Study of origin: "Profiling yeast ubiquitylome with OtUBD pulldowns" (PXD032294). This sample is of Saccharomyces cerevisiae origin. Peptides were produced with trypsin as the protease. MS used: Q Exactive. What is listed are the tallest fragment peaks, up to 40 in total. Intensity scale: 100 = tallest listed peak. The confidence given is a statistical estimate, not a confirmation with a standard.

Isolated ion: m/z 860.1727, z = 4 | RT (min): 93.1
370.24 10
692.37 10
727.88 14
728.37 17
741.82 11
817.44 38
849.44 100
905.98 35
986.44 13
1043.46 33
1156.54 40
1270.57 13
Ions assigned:
* 370.24 = b4
* 692.37 = y14^2
* 727.88 = y15^2
* 728.37 = b8
* 741.82 = b15-NH3^2
* 817.44 = y18-CH4SO^2
* 849.44 = y18^2
* 905.98 = y19^2
* 986.44 = b10
* 1043.46 = b11
* 1156.54 = b12
* 1270.57 = b13
Likeliest peptide: KGLAGGEDEEGLNNDQIGSVATSGIPARPAGGM(ox)PR
Confidence: high, 90%
Molecular formula: C141H233N45O53S; Precursor mass error: -0.7 ppm; Share of listed intensity explained: 100%; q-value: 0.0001; Protein match: Na(+)/H(+) antiporter (NHA1, Q99271); Protein positions: 505-539; Species: Saccharomyces cerevisiae; Precursor neutral mass: 3436.662 Da